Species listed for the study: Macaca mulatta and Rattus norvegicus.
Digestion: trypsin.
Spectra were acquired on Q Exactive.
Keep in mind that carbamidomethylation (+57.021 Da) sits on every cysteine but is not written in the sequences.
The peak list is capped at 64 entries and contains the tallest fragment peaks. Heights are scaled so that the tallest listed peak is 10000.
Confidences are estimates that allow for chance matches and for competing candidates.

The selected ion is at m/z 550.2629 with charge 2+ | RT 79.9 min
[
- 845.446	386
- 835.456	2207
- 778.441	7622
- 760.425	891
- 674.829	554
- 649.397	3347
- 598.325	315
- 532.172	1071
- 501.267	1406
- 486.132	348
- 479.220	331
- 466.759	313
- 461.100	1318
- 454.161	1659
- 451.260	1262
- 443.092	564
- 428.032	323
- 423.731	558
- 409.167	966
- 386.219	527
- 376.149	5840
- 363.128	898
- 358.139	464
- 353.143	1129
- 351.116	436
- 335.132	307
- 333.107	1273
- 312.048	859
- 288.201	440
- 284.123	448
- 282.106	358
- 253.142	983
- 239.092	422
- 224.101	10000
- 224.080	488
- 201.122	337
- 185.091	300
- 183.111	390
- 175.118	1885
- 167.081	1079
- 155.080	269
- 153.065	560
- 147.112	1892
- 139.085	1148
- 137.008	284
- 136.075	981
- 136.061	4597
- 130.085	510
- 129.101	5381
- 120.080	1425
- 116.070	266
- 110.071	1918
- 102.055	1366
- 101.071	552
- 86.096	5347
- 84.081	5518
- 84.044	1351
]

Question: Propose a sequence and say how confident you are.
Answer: S[+79.9663]PGEVVYLR
Est. probability: 99%

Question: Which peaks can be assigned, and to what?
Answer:
- y1, 175.118
- y2, 288.201
- y3, 451.260
- y5, 649.397
- y6, 778.441
- y7, 835.456
- y8++, 466.759
- y6-H2O, 760.425
- b2-H3PO4, 167.081
- b3-H3PO4, 224.101
- b4-H3PO4, 353.143
- b5-H2O, 532.172
- prec-H3PO4++, 501.267
- PG internal, 155.080
- PGE internal, 284.123
- imm E-H2O, 84.044
- imm L/I, 86.096
- imm E, 102.055
- imm Y, 136.075

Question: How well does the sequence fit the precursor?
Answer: theoretical_mz=550.2628; error=+0.2 ppm.